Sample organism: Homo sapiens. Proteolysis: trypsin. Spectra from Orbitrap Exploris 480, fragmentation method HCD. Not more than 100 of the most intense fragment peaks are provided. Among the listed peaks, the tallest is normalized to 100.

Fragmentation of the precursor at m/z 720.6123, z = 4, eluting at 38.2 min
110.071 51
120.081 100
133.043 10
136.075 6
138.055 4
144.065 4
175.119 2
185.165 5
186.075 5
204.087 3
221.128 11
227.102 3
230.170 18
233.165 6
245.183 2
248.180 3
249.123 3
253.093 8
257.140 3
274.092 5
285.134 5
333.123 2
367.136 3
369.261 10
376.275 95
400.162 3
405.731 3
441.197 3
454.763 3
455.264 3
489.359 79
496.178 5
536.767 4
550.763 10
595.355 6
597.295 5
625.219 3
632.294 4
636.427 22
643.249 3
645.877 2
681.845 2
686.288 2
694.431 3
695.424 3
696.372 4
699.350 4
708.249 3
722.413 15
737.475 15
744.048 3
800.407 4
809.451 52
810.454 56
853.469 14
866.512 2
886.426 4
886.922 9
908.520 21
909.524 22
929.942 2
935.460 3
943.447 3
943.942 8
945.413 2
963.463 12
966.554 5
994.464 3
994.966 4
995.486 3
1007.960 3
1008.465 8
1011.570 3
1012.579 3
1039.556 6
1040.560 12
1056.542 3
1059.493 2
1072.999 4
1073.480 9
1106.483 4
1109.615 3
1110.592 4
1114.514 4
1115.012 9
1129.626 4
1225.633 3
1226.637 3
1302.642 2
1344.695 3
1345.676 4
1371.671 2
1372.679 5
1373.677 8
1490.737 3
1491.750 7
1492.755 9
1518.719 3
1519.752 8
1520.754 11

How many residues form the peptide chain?
Number of residues: 22.

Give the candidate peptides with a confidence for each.
LVRPEVDVMC(cam)TAFHDNEETFLK(tmt) 99%

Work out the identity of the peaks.
120.081 is imm F; 376.275 is y1; 489.359 is y2; 809.451 is b7; 110.071 is imm H; 909.524 is b8 isotope; 636.427 is y3; 908.520 is b8; 230.170 is cleaved tag; 737.475 is y4; 221.128 is TF-CO internal; 369.261 is b3; 133.043 is imm C(cam); 253.093 is HD internal; 595.355 is b5; 1039.556 is b9; 285.134 is FH internal; 185.165 is a2; 496.178 is HDNE internal; 1012.579 is a9 isotope; 367.136 is HDN internal; 455.264 is b8++ isotope; 441.197 is PEVD internal; 454.763 is b8++; 1011.570 is a9; 227.102 is PE internal; 400.162 is FHD internal; 249.123 is TF internal; 1490.737 is y10-H2O; 257.140 is FH-CO internal; 245.183 is y2++; 1371.671 is b12; 333.123 is C(cam)TA internal; 866.512 is y5

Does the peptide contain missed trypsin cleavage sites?
No.

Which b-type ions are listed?
b3, b5, b7, b8, b9 and b12.

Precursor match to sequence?
The theoretical m/z is 720.6122, which gives an error of +0.2 ppm.

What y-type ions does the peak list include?
y1, y2, y3, y4 and y5.